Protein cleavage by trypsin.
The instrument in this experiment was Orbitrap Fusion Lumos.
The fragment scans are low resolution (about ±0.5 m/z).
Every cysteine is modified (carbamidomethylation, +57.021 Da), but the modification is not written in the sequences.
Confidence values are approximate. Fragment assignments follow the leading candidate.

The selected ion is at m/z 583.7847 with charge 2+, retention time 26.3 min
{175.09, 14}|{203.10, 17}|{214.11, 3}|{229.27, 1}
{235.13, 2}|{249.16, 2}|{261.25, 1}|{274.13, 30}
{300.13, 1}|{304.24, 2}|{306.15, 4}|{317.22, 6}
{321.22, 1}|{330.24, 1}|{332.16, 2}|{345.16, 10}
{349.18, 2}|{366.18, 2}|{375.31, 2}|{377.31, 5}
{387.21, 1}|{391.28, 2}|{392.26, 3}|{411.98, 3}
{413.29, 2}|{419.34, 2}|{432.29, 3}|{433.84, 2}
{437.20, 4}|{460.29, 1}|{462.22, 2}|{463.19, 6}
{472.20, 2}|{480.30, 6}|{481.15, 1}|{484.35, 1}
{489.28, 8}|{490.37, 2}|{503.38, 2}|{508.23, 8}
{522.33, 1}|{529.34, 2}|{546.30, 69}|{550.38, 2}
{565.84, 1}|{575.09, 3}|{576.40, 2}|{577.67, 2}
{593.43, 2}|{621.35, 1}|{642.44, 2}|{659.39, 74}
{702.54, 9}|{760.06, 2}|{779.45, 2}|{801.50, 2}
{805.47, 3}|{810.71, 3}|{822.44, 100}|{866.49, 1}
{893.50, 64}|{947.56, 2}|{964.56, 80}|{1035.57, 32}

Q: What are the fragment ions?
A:
mz,ion
175.09,a2 or y1
203.10,b2
274.13,b3
304.24,y2
317.22,a4
345.16,b4
411.98,y7++
480.30,a5
489.28,y4
490.37,y4 13C
508.23,b5
546.30,y5
642.44,y6-NH3
659.39,y6
805.47,y7-NH3
822.44,y7
893.50,y8
964.56,y9
1035.57,y10

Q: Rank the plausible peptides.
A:
1. MAAAYIGNAER, probability 0.99

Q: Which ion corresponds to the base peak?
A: The ion y7 accounts for m/z 822.44: the last 7 residues (YIGNAER), charge 1+.

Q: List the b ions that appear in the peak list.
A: b2, b3, b4 and b5.

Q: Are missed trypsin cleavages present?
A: No, none.